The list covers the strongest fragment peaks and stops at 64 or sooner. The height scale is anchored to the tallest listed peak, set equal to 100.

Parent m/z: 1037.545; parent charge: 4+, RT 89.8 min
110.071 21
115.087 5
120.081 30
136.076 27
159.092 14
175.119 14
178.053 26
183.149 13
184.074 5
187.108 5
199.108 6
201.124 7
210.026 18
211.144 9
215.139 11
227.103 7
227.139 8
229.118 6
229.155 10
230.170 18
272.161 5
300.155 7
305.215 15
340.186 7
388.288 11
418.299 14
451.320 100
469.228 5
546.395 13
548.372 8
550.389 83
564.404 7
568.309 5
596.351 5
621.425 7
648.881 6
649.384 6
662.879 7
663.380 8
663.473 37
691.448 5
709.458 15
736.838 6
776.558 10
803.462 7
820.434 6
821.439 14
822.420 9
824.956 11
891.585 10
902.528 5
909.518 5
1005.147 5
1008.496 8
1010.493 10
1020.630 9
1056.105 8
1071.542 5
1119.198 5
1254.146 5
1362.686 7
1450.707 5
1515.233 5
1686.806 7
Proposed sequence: LK(+304.21)YPLEEFTTDNQQEEARC(+57.02)LEEVEDLIVK(+304.21)
ID confidence: probable
Mods: a TMTpro tag on K2, carbamidomethylation on C19 and a TMTpro tag on K29 | Formula: C170[13C]14H294N40[15N]4O61S | Calculated mass: 4146.1328 Da | Share of listed intensity explained: 54% | Backbone bonds with an ion: 10 of 28 | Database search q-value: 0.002 | Taxon: Mus musculus
Assigned peaks: 451.320 is y1 | 550.389 is y2 | 663.473 is y3 | 120.081 is immonium F | 136.076 is immonium Y | 709.458 is b3 | 305.215 is tag ion | 821.439 is b11++ | 183.149 is int(PL-CO) | 546.395 is b2 | 891.585 is y5 | 776.558 is y4 | 211.144 is int(PL) | 1020.630 is y6 | 663.380 is b8++ isotope | 201.124 is int(EV-CO) | 662.879 is b8++ | 340.186 is int(PLE) | 229.118 is int(EV) | 691.448 is b3-H2O | 469.228 is int(PLEE)

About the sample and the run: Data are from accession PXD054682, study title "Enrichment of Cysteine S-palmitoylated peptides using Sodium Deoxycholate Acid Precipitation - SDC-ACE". Species listed for the study: Acyrthosiphon pisum and Mus musculus. Recorded for this sample: material: tissue membrane protein fraction (pooled TMT mix of six tissues); tmt channels: kidney, heart, brain, liver, brown adipose tissue, white adipose tissue (2 replicates each), tissue mixture; extract: SDC-ACE enriched de-palmitoylated peptides; method: TMTpro labelling, high pH RP fractionation, Orbitrap Exploris 480, HCD; fraction: high pH fraction 04. The proteins were cleaved with trypsin. Fragmentation was carried out by HCD.